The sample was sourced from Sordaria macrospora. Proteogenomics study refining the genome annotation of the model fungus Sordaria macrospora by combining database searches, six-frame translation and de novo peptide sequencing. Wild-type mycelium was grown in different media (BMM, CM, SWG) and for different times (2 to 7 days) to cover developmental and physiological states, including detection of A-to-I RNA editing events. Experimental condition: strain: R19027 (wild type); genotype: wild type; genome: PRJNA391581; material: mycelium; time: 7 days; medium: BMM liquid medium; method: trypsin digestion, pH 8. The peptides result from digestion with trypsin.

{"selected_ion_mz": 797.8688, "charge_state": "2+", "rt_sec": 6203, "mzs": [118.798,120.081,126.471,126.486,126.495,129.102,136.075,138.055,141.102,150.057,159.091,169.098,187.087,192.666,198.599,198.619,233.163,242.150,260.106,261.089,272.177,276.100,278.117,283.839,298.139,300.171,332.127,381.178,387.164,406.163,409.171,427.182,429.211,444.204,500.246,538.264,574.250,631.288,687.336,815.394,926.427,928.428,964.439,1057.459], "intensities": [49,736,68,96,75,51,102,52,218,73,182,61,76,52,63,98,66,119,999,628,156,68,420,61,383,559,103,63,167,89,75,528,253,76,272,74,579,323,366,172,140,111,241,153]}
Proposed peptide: LWEAMPAEEFIQM
Probability correct: 99%
Mods: none; Formula: C73H107N15O21S2; Calculated monoisotopic mass: 1593.7207 Da; Error: +1.4 ppm; Matched intensity: 79%; Backbone bonds with an ion: 8 of 12; Neutral mass: 1593.723 Da
Fragment annotation:
120.081,Imm-F
141.102,int. PA-28
150.057,y1
159.091,Imm-W
169.098,int. PA
242.150,int. IQ
260.106,y2-18
261.089,y2-17
272.177,a2
278.117,y2
298.139,int. PAE
300.171,b2
332.127,int. EAM
387.164,int. WEA
427.182,int. PAEE
429.211,b3
500.246,b4
538.264,y4
574.250,int. PAEEF
631.288,b5
928.428,b8
964.439,y8
1057.459,b9